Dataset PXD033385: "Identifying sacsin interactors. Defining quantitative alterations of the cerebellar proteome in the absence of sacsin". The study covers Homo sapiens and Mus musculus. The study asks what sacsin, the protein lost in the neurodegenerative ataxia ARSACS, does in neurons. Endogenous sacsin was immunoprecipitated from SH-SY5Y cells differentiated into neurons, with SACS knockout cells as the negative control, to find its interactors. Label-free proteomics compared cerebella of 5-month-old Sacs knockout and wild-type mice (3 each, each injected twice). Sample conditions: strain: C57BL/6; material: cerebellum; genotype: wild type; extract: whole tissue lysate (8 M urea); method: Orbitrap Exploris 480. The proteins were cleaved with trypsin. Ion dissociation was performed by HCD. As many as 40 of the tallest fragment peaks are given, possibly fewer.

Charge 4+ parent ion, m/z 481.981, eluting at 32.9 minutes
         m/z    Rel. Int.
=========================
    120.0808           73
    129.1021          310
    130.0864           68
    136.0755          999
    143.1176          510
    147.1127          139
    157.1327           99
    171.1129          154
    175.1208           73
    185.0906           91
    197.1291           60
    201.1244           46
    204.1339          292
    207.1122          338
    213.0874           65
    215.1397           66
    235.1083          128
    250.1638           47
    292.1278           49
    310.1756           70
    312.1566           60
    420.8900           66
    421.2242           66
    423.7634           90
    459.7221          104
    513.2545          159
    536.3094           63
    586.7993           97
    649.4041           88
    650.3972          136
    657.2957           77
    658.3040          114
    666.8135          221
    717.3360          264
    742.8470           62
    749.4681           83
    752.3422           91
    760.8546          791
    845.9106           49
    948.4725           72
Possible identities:
1. YAGLSTC(cam)FRQEVGSHGR: 0.99
Modifications: carbamidomethylation on C7
Chemical formula: C81H125N27O26S
Monoisotopic mass: 1923.9010 Da
Matched intensity: 66%
Backbone bonds with an ion: 9 of 16
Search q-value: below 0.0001
Observed mass: 1923.895 Da
Order not shown by the fragments: Y1-A2, F8-E11, G13-G16
Fragment assignments: 120.0808 immonium F, 136.0755 immonium Y, 143.1176 internal GL-CO, 171.1129 internal GL, 175.1208 y1, 201.1244 internal LS, 207.1122 a2, 235.1083 b2, 292.1278 b3, 513.2545 y5, 586.7993 y10²⁺, 657.2957 b11²⁺, 658.3040 y11-NH3²⁺, 666.8135 y11²⁺, 717.3360 y12²⁺, 752.3422 y13-NH3²⁺, 760.8546 y13²⁺, 845.9106 y15²⁺